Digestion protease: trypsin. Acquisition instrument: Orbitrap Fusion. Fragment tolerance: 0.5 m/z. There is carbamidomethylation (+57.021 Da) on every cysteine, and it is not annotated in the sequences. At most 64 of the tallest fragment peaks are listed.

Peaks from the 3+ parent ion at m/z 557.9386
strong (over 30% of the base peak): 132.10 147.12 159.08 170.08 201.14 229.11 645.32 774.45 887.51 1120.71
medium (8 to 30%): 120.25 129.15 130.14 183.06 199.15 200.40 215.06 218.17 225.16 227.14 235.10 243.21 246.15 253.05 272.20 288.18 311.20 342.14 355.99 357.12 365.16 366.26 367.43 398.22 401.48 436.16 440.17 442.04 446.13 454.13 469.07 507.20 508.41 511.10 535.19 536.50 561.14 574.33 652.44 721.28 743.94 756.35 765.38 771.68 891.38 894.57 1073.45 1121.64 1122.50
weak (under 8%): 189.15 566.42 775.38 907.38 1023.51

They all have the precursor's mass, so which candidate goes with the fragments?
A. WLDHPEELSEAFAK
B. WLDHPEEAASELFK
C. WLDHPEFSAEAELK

WLDHPEELSEAFAK, candidate A.

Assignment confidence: almost certain, 99%
Peak identities: 120.25 F immonium, 129.15 y1-18, 130.14 y1-17, 147.12 y1, 159.08 W immonium, 201.14 y2-17, 218.17 y2, 272.20 a2, 365.16 y3, 436.16 y4, 454.13 b7^2, 511.10 b8^2, 561.14 y10^2, 645.32 b11-18^2, 652.44 y6, 765.38 y7, 894.57 y8, 907.38 b7, 1023.51 y9, 1120.71 y10, 1121.64 y10 iso1